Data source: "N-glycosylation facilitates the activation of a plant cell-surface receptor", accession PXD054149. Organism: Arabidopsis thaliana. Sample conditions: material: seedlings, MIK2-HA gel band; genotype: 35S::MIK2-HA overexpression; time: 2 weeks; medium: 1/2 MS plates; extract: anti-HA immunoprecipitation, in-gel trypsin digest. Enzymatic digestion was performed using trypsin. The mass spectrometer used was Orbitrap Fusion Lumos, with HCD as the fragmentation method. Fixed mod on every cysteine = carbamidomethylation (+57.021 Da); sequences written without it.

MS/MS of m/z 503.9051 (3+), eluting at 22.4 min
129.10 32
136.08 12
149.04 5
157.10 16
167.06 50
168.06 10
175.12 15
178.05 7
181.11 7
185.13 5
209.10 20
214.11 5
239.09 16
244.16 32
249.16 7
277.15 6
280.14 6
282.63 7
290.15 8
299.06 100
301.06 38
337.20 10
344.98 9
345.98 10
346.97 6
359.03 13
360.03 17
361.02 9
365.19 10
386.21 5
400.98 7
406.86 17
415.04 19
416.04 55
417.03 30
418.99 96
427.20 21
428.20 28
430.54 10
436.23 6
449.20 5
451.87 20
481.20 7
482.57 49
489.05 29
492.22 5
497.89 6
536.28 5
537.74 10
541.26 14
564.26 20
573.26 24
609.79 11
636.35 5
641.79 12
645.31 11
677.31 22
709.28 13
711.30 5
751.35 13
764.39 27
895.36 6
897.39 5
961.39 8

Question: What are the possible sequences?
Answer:
#1 GVAHALSYM[Oxidation]HHDR | 99%

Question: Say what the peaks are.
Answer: a2 (129.10), immonium Y (136.08), b2 (157.10), y1 (175.12), y3(2+) (214.11), internal-AHA (280.14), y4(2+) (282.63), y2 (290.15), a4 (337.20), b4 (365.19), y3 (427.20), y10(3+) (428.20), b5 (436.23), y7-64(2+) (449.20), y11(3+) (451.87), y7(2+) (481.20), p-64(3+) (482.57), y8(2+) (537.74), y9-64(2+) (541.26), y4 (564.26), y9(2+) (573.26), y10-64(2+) (609.79), b7 (636.35), y10(2+) (641.79), y11-64(2+) (645.31), y11(2+) (677.31), y5 (711.30), y7-64 (897.39), y7 (961.39)